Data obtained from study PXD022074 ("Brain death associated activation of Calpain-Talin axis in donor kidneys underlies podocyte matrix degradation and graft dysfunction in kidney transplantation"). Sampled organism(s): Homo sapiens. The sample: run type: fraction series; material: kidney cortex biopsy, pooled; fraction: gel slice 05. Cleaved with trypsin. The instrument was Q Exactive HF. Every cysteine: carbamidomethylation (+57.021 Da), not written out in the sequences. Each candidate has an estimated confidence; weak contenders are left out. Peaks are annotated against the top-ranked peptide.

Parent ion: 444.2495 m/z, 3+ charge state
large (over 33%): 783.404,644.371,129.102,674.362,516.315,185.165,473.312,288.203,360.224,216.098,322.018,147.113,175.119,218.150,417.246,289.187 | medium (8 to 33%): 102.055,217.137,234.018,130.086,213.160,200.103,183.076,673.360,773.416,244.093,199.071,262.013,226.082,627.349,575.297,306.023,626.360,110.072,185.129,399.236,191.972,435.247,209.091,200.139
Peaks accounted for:
102.06,imm E
129.10,y(1)-H2O
130.09,y(1)-NH3
147.11,y(1)
183.08,b(2)-NH3
200.10,b(2)
200.14,y(2)-H2O
218.15,y(2)
289.19,y(3)
360.22,y(4)
473.31,y(5)
Sequence: AQNKETSVLAAAK (confidence 0.99)
Calculated mass: 1329.7252 Da
Error: +1.1 ppm
Source protein: STE20-like serine/threonine-protein kinase (SLK, Q9H2G2)
Location: 51-63
Observed mass: 1329.727 Da
Order not shown by the fragments: A1-Q2, N3-V8